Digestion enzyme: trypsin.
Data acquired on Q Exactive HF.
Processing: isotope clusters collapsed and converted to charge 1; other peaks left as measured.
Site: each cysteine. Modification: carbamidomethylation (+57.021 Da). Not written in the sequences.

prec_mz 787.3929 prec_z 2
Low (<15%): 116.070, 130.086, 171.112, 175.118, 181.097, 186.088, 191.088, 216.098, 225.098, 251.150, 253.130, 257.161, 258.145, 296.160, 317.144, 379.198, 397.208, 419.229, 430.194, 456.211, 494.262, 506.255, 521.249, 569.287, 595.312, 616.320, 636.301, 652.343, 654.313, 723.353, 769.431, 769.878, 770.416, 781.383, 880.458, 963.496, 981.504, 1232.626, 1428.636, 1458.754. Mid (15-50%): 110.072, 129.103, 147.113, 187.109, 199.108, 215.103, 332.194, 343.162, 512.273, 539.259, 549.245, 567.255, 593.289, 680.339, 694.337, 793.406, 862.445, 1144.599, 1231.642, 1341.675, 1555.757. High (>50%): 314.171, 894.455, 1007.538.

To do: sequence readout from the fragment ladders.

The precursor, m/z 787.3929 with charge state 2+, has neutral mass 1572.771 Da.

y series from the C-terminal end, starting value H2O + H+ (19.018):
y1 147.113: +128.095 = K
y3 332.194: +185.081 = possibly A + N, or G + Q
y4 419.229: +87.035 = S
y5 506.255: +87.026 = S
y6 593.289: +87.034 = S
y7 694.337: +101.048 = T
y8 793.406: +99.069 = V
y9 894.455: +101.049 = T
y10 1007.538: +113.083 = L/I
y11 1144.599: +137.061 = H
y12 1231.642: +87.043 = S
y14 1458.754: +227.112 = possibly L/I + N, or Q + V
Whole peptide (MH+) minus the last y ion: 115.02 = D

b series (read from the N-terminus; start 1.007, a proton):
b2 215.103: +214.096 = possibly D + V
b3 343.162: +128.059 = Q
b4 430.194: +87.032 = S
b5 567.255: +137.061 = H
b6 680.339: +113.084 = L/I
b7 781.383: +101.044 = T
b8 880.458: +99.075 = V
b9 981.504: +101.046 = T

Joining the ladders at b 215.103 and y 1458.754: 99.07 = V

The steps fix DVQSHLTVTSSS[185.081]K, where a mass stands for residues that they leave open. Read L as L or I.

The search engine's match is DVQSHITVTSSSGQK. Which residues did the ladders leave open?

- GQ: calculated 185.080, observed 185.081
The peptide's calculated mass is 1572.774 Da.

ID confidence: secure, 99%
Assignments: {"imm. H": 110.072, "y1-H2O": 129.103, "y1-NH3": 130.086, "y1": 147.113, "int. GQ": 186.088, "a2": 187.109, "b2": 215.103, "int. QS": 216.098, "int. SH": 225.098, "int. HI": 251.150, "y2-H2O": 257.161, "y2-NH3": 258.145, "y3": 332.194, "b3": 343.162, "y8²⁺": 397.208, "y4": 419.229, "b4": 430.194, "y5": 506.255, "a5": 539.259, "b5-H2O": 549.245, "b5": 567.255, "b11-H2O²⁺": 569.287, "y6": 593.289, "y12²⁺": 616.320, "a6": 652.343, "b6": 680.339, "y7": 694.337, "b7": 781.383, "y8": 793.406, "b8-H2O": 862.445, "b8": 880.458, "y9": 894.455, "b9-H2O": 963.496, "b9": 981.504, "y10": 1007.538, "y11": 1144.599, "y12": 1231.642, "y13-H2O": 1341.675, "y14": 1458.754}